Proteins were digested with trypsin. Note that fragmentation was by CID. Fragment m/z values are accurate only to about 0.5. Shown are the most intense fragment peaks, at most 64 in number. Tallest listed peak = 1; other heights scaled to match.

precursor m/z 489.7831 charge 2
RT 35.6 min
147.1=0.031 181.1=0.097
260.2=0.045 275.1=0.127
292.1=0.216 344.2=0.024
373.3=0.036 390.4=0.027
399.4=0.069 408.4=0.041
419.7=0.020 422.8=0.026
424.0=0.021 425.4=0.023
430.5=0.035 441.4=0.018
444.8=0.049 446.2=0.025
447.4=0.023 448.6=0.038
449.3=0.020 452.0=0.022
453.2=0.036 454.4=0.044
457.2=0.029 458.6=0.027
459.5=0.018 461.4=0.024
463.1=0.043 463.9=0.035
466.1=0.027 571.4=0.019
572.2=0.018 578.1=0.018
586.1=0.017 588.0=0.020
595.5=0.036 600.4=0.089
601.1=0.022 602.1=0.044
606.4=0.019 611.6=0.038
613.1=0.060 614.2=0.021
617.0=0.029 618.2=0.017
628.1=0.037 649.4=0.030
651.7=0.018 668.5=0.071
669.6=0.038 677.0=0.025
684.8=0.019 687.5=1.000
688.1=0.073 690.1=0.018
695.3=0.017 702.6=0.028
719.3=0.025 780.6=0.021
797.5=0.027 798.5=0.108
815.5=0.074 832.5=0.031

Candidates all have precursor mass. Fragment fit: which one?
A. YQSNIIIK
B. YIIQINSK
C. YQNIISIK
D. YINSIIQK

Option A. Count the b and y ions that match: 12 for A, 7 for B, 9 for C and 7 for D.

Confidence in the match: very high, 99%
Fragment matches:
y1+: 147.1
y2+: 260.2
b2-NH3+: 275.1
b2+: 292.1
y3+: 373.3
y5+: 600.4
y6+: 687.5
b6+: 719.3
y7-H2O+: 797.5
y7-NH3+: 798.5
y7+: 815.5
b7+: 832.5